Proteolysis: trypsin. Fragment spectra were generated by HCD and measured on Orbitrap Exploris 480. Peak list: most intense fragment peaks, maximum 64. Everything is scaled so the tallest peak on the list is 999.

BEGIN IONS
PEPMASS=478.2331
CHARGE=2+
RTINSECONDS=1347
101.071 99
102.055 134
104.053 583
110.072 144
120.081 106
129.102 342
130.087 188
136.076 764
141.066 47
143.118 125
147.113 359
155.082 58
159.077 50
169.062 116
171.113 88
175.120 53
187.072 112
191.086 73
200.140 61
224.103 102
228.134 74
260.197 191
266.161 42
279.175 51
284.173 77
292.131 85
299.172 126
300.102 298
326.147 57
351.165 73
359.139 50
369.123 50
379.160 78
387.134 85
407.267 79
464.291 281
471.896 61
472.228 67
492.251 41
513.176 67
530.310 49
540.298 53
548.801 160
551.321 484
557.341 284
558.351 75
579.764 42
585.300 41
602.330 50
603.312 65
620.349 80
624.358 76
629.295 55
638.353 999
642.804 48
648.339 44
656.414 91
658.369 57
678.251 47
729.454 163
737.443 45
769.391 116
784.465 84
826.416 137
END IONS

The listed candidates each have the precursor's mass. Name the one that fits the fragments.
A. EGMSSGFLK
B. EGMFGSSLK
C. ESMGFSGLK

A: EGMSSGFLK. Per candidate, the matched b and y ions number 9 for A, 6 for B and 4 for C.

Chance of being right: 0.99
Matched peaks: 102.055 [a1] | 104.053 [M immonium] | 120.081 [F immonium] | 129.102 [y1-18] | 130.087 [y1-17] | 147.113 [y1] | 159.077 [a2] | 169.062 [b2-18] | 187.072 [b2] | 260.197 [y2] | 292.131 [internal SGF] | 300.102 [b3-18] | 379.160 [internal SSGF] | 387.134 [b4-18] | 407.267 [y3] | 464.291 [y4] | 551.321 [y5] | 620.349 [y6-18] | 638.353 [y6] | 678.251 [b7-18] | 769.391 [y7] | 826.416 [y8]